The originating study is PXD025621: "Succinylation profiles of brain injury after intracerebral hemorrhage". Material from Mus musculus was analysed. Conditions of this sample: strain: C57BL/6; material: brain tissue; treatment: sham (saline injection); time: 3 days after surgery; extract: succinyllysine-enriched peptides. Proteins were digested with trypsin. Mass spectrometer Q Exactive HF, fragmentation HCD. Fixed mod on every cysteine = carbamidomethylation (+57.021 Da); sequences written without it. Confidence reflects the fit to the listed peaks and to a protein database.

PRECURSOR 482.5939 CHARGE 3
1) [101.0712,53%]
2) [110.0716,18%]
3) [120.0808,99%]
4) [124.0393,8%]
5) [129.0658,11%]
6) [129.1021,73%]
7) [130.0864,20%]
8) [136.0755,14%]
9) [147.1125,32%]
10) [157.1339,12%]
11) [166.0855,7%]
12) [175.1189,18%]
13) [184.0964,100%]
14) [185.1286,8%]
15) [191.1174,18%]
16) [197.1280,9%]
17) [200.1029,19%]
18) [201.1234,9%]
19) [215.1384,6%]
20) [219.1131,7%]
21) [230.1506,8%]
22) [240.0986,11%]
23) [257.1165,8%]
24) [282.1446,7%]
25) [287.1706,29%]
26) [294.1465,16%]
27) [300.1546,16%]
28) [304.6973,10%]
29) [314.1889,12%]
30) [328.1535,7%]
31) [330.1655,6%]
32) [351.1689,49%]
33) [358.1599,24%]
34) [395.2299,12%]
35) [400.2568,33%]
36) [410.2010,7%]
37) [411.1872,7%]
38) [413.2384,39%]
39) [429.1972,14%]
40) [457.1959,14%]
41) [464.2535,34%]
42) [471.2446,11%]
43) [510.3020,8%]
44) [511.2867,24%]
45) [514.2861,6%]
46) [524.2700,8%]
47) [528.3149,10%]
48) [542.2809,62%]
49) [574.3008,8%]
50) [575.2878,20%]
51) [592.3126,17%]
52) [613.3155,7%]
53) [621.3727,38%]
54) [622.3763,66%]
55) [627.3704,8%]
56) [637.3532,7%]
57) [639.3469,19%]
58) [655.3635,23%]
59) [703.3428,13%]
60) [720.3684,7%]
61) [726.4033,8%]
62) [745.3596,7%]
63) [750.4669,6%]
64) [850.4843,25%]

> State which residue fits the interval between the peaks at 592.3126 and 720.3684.
The distance between the peaks is 128.0558, which fits the residue mass of glutamine (Q), 128.0586.

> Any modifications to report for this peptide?
Yes. Reportable: succinylation on K3 and oxidation on M11.

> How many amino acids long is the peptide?
The peptide has 12 residues.

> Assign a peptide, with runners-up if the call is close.
LAK(+100.02)EIAQQLGM(+15.99)K 99%

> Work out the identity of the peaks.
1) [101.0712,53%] imm(Q)
2) [110.0716,18%] unassigned
3) [120.0808,99%] unassigned
4) [124.0393,8%] unassigned
5) [129.0658,11%] unassigned
6) [129.1021,73%] y1-H2O
7) [130.0864,20%] y1-NH3
8) [136.0755,14%] unassigned
9) [147.1125,32%] y1
10) [157.1339,12%] a2
11) [166.0855,7%] unassigned
12) [175.1189,18%] unassigned
13) [184.0964,100%] unassigned
14) [185.1286,8%] b2
15) [191.1174,18%] unassigned
16) [197.1280,9%] unassigned
17) [200.1029,19%] unassigned
18) [201.1234,9%] unassigned
19) [215.1384,6%] unassigned
20) [219.1131,7%] unassigned
21) [230.1506,8%] y2-CH4SO
22) [240.0986,11%] unassigned
23) [257.1165,8%] unassigned
24) [282.1446,7%] unassigned
25) [287.1706,29%] y3-CH4SO
26) [294.1465,16%] y2
27) [300.1546,16%] unassigned
28) [304.6973,10%] unassigned
29) [314.1889,12%] unassigned
30) [328.1535,7%] unassigned
31) [330.1655,6%] unassigned
32) [351.1689,49%] y3
33) [358.1599,24%] unassigned
34) [395.2299,12%] b3-H2O
35) [400.2568,33%] y4-CH4SO
36) [410.2010,7%] unassigned
37) [411.1872,7%] int(AK(+100.02)E-H2O)
38) [413.2384,39%] b3
39) [429.1972,14%] int(AK(+100.02)E)
40) [457.1959,14%] unassigned
41) [464.2535,34%] y4
42) [471.2446,11%] int(K(+100.02)EI)
43) [510.3020,8%] unassigned
44) [511.2867,24%] unassigned
45) [514.2861,6%] a4
46) [524.2700,8%] b4-H2O
47) [528.3149,10%] y5-CH4SO
48) [542.2809,62%] b4
49) [574.3008,8%] unassigned
50) [575.2878,20%] y5-NH3
51) [592.3126,17%] y5
52) [613.3155,7%] unassigned
53) [621.3727,38%] unassigned
54) [622.3763,66%] unassigned
55) [627.3704,8%] a5
56) [637.3532,7%] b5-H2O
57) [639.3469,19%] unassigned
58) [655.3635,23%] b5
59) [703.3428,13%] y6-NH3
60) [720.3684,7%] y6
61) [726.4033,8%] b6
62) [745.3596,7%] unassigned
63) [750.4669,6%] unassigned
64) [850.4843,25%] unassigned

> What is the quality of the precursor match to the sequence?
The mass error is +0.2 ppm, as the calculated m/z is 482.5938.

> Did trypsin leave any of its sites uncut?
The peptide contains none.

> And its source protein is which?
NADH dehydrogenase [ubiquinone] 1 alpha subcomplex subunit 10, mitochondrial (Ndufa10, Q99LC3), residues 73 to 84.